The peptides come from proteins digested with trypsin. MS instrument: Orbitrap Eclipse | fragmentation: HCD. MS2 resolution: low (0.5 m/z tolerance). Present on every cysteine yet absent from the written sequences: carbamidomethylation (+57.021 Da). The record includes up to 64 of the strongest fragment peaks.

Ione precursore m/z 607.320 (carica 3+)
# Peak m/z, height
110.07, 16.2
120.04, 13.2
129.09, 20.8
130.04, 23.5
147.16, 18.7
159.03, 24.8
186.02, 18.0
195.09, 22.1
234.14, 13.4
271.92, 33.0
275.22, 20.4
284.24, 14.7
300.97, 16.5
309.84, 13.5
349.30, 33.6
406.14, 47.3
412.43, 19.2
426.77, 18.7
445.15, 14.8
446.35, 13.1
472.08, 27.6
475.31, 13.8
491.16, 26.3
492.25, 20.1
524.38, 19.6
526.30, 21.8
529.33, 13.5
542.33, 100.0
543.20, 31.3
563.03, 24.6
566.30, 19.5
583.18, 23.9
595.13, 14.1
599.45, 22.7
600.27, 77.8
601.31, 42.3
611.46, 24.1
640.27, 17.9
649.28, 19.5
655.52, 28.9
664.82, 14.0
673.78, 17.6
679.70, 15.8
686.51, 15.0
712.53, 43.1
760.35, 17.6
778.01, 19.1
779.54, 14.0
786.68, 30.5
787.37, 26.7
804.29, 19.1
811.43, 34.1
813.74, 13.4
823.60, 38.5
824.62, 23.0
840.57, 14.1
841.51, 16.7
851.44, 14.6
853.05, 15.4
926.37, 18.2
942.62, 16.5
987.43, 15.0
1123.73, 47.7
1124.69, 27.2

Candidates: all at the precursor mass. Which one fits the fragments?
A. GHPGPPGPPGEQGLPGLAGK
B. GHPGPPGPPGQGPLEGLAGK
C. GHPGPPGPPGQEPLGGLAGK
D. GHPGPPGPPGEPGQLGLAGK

GHPGPPGPPGEQGLPGLAGK (A).

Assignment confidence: confident
Peak labels:
ion	m/z
y1	147.16
y3	275.22
y5	445.15
y6	542.33
y6++	271.92
y7	655.52
y8	712.53
y9	840.57
y12	1123.73
y18++	813.74
b2	195.09
b7	600.27
b7++	300.97
b10	851.44
b11++	491.16
b14++	640.27
y6-H2O	524.38
b4 or b8++	349.30
immonium H	110.07
y6 M+1	543.20
y12 M+1	1124.69